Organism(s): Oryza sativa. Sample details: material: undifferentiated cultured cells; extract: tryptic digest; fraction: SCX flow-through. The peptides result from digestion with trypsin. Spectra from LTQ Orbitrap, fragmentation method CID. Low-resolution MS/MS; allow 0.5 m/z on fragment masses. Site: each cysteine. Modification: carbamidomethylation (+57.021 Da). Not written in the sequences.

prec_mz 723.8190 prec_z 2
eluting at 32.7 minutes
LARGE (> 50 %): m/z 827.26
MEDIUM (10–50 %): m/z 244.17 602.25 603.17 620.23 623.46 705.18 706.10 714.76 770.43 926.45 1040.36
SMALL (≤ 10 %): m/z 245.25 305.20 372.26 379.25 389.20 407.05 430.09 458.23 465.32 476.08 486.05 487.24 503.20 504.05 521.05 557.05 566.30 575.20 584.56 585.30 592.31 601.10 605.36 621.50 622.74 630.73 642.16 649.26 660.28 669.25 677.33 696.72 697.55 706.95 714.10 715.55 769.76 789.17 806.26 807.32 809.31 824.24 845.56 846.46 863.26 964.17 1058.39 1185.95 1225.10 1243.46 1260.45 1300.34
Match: GEGYNVGFGTCTGK - 99%
PTMs: only the fixed ones
Chemical formula: C61H91N17O22S
Bond coverage: 11 of 13
Precursor neutral mass: 1445.623 Da
Residues the ladder does not order: G1-E2, T12-G13
What each peak is:
mz,ion
244.17,b3
305.20,y3
379.25,a4
389.20,b4-H2O
407.05,b4
465.32,y4
503.20,b5-H2O
504.05,b5-NH3
566.30,y5
592.31,a6
602.25,b6-H2O or y11++
603.17,b6-NH3
605.36,y6-H2O
620.23,b6
623.46,y6
649.26,a7
660.28,b7-NH3
677.33,b7
714.76,precursor-H2O++
770.43,y7
806.26,b8-H2O
807.32,b8-NH3
809.31,y8-H2O
824.24,b8
827.26,y8
863.26,b9-H2O
926.45,y9
1040.36,y10
1260.45,y12
1300.34,b13